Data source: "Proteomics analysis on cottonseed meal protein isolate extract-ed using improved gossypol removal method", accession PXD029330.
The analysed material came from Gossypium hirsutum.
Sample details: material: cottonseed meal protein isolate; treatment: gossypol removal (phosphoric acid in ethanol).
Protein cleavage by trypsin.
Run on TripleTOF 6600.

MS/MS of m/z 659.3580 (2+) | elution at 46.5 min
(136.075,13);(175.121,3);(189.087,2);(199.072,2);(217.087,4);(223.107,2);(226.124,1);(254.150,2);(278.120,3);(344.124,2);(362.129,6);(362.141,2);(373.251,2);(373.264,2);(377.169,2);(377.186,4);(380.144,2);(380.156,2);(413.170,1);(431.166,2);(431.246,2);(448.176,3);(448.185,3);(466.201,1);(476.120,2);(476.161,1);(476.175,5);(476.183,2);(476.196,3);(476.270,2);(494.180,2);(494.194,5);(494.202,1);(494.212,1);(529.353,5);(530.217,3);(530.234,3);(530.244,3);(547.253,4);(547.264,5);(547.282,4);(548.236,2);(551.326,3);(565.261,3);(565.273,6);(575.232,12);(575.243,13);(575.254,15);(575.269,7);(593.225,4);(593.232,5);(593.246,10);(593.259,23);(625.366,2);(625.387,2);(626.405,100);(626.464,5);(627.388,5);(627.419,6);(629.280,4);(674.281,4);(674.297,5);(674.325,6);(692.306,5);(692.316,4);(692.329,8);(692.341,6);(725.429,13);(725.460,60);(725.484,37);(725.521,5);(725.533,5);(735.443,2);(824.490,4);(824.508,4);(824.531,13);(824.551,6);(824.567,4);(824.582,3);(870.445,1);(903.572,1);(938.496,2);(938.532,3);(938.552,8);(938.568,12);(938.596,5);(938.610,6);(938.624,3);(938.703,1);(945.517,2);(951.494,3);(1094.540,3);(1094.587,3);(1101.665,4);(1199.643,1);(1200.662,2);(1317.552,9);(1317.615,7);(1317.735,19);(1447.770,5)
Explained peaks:
175.121: y1 +R
373.251: y3 +VV
529.353: y5 +GV
626.405: y6 +P
725.460: y7 +V
824.531: y8 +V
938.568: y9 +N
551.326: y10++ +Y
380.144: b3 +ESY
494.194: b4 +N
593.259: b5 +V
692.329: b6 +V
199.072: b2-H2O
362.129: b3-H2O
476.175: b4-H2O
575.243: b5-H2O
674.325: b6-H2O
189.087: a2
565.261: a5
254.150: VPG internal
377.186: YNV internal
136.075: imm. Y
Match: ESYNVVPGVVVR - 99%
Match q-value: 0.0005
Observed mass: 1316.701 Da
Order not shown by the fragments: E1-S2, G8-V9